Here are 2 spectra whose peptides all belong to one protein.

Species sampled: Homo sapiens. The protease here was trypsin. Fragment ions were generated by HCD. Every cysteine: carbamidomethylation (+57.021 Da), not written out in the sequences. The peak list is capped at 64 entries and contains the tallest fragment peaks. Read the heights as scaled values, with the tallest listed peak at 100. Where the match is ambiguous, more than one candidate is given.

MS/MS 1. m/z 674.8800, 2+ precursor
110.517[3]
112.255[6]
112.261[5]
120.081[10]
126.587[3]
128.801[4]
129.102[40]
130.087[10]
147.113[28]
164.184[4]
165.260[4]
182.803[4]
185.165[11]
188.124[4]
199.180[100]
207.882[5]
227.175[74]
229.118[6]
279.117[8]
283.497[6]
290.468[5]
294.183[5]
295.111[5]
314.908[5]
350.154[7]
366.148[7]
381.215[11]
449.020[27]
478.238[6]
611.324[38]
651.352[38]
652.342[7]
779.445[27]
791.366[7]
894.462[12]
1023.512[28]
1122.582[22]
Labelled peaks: a2 (199.180); b2 (227.175); y1-H2O (129.102); y6 (651.352); y1 (147.113); y9 (1023.512); y7 (779.445); y10 (1122.582); y8 (894.462); y3 (381.215); y1-NH3 (130.087); F immonium (120.081); y4-NH3 (478.238); internal VQ[Deamidated] (229.118); y2 (294.183)
Likeliest peptide: ILVQ[Deamidated]DKGVNSFK, very strong, 99%

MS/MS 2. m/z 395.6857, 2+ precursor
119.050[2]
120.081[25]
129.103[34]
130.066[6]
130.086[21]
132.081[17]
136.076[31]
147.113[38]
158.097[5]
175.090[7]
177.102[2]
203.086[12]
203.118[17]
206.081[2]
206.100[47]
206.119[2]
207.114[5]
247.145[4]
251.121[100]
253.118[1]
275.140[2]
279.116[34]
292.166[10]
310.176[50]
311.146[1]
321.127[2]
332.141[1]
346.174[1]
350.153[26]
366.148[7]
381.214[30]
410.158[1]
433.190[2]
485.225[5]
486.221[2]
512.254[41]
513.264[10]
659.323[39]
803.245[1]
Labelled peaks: a2 (251.121); y2 (310.176); y4 (512.254); y5 (659.323); y1 (147.113); y1-H2O (129.103); b2 (279.116); Y immonium (136.076); y3 (381.214); internal FMA (350.153); F immonium (120.081); y1-NH3 (130.086); internal MA (203.086); y2-H2O (292.166); internal MA-CO (175.090); internal MAY (366.148); b3 (410.158)
Likeliest peptide: MFMAYK, very strong, 99%

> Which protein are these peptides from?
Dihydropyrimidinase (DPYS, Q14117).

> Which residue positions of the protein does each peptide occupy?
ILVQDKGVNSFK (148-159), MFMAYK (160-165).

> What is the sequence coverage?
Residues covered: 18; residues in the protein: 519; coverage: 3%.